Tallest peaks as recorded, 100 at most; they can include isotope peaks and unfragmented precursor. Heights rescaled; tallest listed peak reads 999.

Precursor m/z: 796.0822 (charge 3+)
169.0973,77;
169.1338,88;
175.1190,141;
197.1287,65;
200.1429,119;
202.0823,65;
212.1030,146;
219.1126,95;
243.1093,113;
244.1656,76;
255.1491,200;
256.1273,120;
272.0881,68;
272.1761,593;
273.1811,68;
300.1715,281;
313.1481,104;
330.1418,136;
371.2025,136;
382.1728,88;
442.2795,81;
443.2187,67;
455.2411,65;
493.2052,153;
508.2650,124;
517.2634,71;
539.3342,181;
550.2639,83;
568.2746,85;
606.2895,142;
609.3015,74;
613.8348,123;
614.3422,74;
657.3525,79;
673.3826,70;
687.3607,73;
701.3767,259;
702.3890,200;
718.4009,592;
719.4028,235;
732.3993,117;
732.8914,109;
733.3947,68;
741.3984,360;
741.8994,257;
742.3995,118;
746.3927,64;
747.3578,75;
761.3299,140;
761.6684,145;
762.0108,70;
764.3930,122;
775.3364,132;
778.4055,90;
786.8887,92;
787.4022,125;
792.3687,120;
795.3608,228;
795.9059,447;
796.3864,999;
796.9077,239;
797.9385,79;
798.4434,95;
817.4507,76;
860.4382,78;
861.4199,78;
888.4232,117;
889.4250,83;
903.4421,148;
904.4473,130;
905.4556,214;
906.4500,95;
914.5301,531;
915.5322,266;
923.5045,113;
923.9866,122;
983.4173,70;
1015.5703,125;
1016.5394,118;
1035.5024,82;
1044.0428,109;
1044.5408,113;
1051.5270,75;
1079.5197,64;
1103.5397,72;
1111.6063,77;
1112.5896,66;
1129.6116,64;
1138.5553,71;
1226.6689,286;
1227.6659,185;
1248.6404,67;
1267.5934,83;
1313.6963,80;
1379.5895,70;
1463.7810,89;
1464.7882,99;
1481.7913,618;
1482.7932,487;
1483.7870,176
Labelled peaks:
* 371.2025 = y3
* 508.2650 = y4
* 718.4009 = y6
* 914.5301 = y8
* 1015.5703 = y9
* 1129.6116 = y10
* 1226.6689 = y11
* 613.8348 = y11^2+
* 1313.6963 = y12
* 657.3525 = y12^2+
* 1481.7913 = y14
* 741.3984 = y14^2+
* 797.9385 = y15^2+
* 1044.0428 = y19^2+
* 300.1715 = b2
* 550.2639 = b4
* 792.3687 = b6
* 905.4556 = b7
* 701.3767 = y6-NH3
* 1111.6063 = y10-H2O
* 1112.5896 = y10-NH3
* 1463.7810 = y14-H2O
* 732.3993 = y14-H2O^2+
* 732.8914 = y14-NH3^2+
* 775.3364 = b6-NH3
* 888.4232 = b7-NH3
* 272.1761 = a2
* 169.0973 = int. PA
* 169.1338 = int. PV-CO
* 197.1287 = int. PV
* 202.0823 = int. SN
* 212.1030 = int. PN
* 243.1093 = int. NQ
* 256.1273 = int. PAS
* 330.1418 = int. SNQ
* 493.2052 = int. YSNQ
* 568.2746 = int. PASPNT
* 273.1811 = a2 isotope
* 614.3422 = y11^2+ isotope
* 719.4028 = y6 isotope
* 733.3947 = y14-NH3^2+ isotope
* 741.8994 = y14^2+ isotope
* 742.3995 = y14^2+ 2nd isotope
* 798.4434 = y15^2+ isotope
* 889.4250 = b7-NH3 isotope
* 915.5322 = y8 isotope
* 1044.5408 = y19^2+ isotope
* 1227.6659 = y11 isotope
* 1464.7882 = y14-H2O isotope
* 1482.7932 = y14 isotope
* 1483.7870 = y14 2nd isotope
Candidates, best first:
- WLYSNQIPASPNTPVPIHHSK (99%)
Formula: C110H164N30O30
Mass error: +0.8 ppm
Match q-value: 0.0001
Source protein: Sacsin (SACS, Q9NZJ4)
Location: 1365-1385
Species: Homo sapiens
Observed mass: 2385.225 Da

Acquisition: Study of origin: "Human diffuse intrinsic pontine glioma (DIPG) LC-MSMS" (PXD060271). The sample comes from Homo sapiens. Experimental condition: material: cells; extract: anti-Flag immunoprecipitation. The enzyme used for digestion was trypsin. Instrument used: Q Exactive HF. Fragmentation used: HCD.